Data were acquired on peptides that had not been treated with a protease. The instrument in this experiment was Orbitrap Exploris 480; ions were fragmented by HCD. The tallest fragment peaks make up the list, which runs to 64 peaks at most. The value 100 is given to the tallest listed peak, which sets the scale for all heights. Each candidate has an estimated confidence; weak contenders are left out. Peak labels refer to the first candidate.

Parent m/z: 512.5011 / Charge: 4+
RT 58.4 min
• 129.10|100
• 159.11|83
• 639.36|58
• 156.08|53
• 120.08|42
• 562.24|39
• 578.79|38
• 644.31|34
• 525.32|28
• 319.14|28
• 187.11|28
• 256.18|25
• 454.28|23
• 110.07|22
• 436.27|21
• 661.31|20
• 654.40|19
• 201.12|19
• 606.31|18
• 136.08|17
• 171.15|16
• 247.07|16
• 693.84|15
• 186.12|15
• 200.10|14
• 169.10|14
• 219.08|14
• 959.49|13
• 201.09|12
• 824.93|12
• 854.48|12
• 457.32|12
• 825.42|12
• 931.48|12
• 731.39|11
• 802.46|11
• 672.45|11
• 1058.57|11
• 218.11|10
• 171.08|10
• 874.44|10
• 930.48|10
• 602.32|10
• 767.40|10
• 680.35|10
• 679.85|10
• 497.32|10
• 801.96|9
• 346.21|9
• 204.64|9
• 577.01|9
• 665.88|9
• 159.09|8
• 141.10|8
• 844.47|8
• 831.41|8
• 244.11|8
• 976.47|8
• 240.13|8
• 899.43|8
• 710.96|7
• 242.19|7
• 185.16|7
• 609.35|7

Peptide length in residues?
The peptide has 17 residues.

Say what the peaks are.
mz,ion
156.08,y(1)
319.14,y(2)
562.24,y(4)
661.31,y(5)
247.07,b(2)
930.48,b(8)
578.79,b(10)^2
644.31,b(11)^2
693.84,b(12)^2
219.08,a(2)
110.07,Imm-H
136.08,Imm-Y
159.09,Imm-W
931.48,b(8) isotope

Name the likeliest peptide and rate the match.
DMLKQTGRPEMVVGWYH, probability 0.99

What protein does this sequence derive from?
26S proteasome non-ATPase regulatory subunit 14 (PSMD14, O00487, Homo sapiens), residues 97 to 113.

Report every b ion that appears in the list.
b2, b8, b10, b11 and b12.

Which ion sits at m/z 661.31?
m/z 661.31 is labelled y(5), which refers to the last 5 residues (VGWYH), charge 1+.